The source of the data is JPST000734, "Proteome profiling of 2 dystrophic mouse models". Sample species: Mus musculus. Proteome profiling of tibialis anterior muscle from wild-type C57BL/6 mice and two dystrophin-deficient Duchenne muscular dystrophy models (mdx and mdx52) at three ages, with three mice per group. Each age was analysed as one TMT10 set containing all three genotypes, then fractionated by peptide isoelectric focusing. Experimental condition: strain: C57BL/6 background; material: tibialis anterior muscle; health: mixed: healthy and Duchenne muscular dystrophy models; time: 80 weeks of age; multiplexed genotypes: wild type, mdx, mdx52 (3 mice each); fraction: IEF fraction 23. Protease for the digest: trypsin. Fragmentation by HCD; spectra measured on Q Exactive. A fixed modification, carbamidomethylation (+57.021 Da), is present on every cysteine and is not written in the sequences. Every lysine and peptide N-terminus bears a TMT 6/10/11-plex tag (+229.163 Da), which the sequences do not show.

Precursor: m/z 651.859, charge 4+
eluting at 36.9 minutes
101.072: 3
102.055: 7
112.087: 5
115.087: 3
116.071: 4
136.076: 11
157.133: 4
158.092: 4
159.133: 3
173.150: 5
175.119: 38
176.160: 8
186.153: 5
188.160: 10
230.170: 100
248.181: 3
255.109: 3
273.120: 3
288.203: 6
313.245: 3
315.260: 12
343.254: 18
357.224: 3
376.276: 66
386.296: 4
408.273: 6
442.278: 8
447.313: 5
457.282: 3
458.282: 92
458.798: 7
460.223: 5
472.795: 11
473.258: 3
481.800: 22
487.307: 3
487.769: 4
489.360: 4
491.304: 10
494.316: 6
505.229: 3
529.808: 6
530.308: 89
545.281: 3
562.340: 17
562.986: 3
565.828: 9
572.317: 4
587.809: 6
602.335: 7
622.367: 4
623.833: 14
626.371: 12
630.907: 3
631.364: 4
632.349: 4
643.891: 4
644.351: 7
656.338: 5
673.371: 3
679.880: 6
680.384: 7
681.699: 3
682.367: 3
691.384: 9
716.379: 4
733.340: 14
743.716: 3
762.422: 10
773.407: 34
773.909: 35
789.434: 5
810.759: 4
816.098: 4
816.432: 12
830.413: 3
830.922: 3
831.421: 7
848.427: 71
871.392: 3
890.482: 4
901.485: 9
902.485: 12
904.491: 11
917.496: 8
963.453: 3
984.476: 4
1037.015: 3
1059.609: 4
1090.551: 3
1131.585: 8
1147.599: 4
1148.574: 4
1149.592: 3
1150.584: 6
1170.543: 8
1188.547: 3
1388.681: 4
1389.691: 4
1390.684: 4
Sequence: LDKEN(+0.98)AIDRAEQAEADK, 50% or LDKEN(+0.98)ALDRAEQAEADK, 50%
Mass alone cannot separate the I and L versions.
Measured neutral mass: 2603.407 Da
Matched peaks (best match): 101.07 [imm(Q)], 102.06 [imm(E)], 112.09 [imm(R-NH3)], 230.17 [intact tag], 315.26 [a1], 343.25 [b1], 376.28 [y1], 408.27 [b3 2+], 458.28 [b2], 472.80 [b4 2+], 487.31 [internal KE], 491.30 [y2], 530.31 [b5 2+], 562.34 [y3], 565.83 [b6 2+], 572.32 [b11 3+], 602.34 [internal DKE], 622.37 [b7 2+], 623.83 [y9 2+], 673.37 [y4-H2O], 679.88 [b8 2+], 680.38 [b8 2+ M+1], 681.70 [b14 3+], 691.38 [y4], 716.38 [y15 3+], 743.72 [b16 3+], 762.42 [y5], 773.41 [y12 2+], 773.91 [y12 2+ M+1], 830.92 [y13 2+], 831.42 [y13 2+ M+1], 890.48 [y6], 1059.61 [b5], 1090.55 [y8], 1131.59 [y16 2+]